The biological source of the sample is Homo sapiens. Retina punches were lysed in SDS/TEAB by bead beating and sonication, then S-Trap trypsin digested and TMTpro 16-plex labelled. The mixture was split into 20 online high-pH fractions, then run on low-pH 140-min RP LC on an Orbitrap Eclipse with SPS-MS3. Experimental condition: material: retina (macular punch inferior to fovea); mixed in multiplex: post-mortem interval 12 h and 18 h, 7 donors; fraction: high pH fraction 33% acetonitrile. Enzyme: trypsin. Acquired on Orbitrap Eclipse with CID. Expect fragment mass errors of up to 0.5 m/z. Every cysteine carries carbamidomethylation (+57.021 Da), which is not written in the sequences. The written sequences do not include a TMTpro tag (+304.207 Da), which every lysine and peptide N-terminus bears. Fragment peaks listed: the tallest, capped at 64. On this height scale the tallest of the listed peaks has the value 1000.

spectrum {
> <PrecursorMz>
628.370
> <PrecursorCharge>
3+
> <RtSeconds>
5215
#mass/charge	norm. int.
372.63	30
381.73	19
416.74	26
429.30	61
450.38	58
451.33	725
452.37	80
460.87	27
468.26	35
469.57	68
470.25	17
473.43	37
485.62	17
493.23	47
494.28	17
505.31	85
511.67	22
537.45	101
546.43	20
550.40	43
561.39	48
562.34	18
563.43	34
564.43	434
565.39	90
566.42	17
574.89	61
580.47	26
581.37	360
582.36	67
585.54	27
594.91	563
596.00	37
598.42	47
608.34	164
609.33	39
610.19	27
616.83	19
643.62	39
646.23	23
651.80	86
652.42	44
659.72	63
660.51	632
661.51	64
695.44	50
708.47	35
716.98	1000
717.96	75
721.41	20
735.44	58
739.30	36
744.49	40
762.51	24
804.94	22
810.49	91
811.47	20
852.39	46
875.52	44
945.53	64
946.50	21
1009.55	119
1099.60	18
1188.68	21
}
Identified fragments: [(416.74, "b5++"), (451.33, "y1"), (452.37, "y1 isotope"), (468.26, "b1"), (473.43, "b6++"), (537.45, "b7++"), (546.43, "y2-H2O"), (563.43, "b2-H2O"), (564.43, "y2"), (565.39, "y2 isotope"), (574.89, "y7++"), (581.37, "b2"), (582.36, "b2 isotope"), (594.91, "b8++"), (651.80, "y9++"), (660.51, "b9++"), (695.44, "y3"), (716.98, "b10++"), (735.44, "b4"), (810.49, "y4"), (811.47, "y4 isotope"), (945.53, "b6"), (946.50, "b6 isotope"), (1188.68, "b8")]
Peptide candidates:
1. YLPGPLQDMLK [99%]
Elemental formula: C75[13C]14H145N15[15N]4O22S; Monoisotopic mass: 1882.0883 Da; Explained intensity: 73%; Backbone bonds with an ion: 9 of 10; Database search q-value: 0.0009; Protein: Complexin-1 (CPLX1, O14810); Order not shown by the fragments: P3-G4